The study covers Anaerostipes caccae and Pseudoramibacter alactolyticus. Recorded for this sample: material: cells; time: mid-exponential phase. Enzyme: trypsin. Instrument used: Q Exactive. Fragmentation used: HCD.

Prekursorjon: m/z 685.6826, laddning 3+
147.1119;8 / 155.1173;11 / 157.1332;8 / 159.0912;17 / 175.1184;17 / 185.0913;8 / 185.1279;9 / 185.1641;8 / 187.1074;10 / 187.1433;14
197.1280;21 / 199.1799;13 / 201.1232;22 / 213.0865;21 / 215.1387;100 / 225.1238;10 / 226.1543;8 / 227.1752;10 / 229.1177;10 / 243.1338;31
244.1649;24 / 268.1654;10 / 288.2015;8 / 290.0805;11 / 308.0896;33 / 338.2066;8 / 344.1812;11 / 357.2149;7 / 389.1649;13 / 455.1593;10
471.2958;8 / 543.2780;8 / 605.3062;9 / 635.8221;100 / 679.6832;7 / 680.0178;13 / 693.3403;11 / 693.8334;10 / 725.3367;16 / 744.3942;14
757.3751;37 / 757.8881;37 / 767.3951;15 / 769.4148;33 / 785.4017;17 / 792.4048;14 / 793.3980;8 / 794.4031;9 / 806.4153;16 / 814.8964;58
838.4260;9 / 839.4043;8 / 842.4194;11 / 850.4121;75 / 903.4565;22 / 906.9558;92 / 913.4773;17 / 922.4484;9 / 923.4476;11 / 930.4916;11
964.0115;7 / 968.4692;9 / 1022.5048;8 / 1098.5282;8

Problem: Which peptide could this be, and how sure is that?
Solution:
  EILADKDFREIYNC[Carbamidomethyl]IR, 0.99

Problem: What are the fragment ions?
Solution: y1 +R = 175.1184 | y2 +I = 288.2015 | y5 +YNC[Carbamidomethyl] = 725.3367 | y6 +I = 838.4260 | y9++ +FRE = 635.8221 | y10++ +D = 693.3403 | y11++ +K = 757.3751 | y12++ +D = 814.8964 | y13++ +A = 850.4121 | y14++ +L = 906.9558 | b2 +EI = 243.1338 | b7 = 785.4017 | b2-H2O = 225.1238 | b3-H2O = 338.2066 | b7-H2O = 767.3951 | a2 = 215.1387 | prec-H2O+++ = 679.6832 | internal LA-CO = 157.1332 | internal LA = 185.1279 | internal IL-CO = 199.1799 | internal IL = 227.1752 | prec-H2O+++ 13C = 680.0178

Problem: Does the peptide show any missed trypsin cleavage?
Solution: The chain stayed uncut after K6 and R9, which makes 2.

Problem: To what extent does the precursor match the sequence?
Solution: The error is +0.2 ppm relative to the theoretical m/z of 685.6824.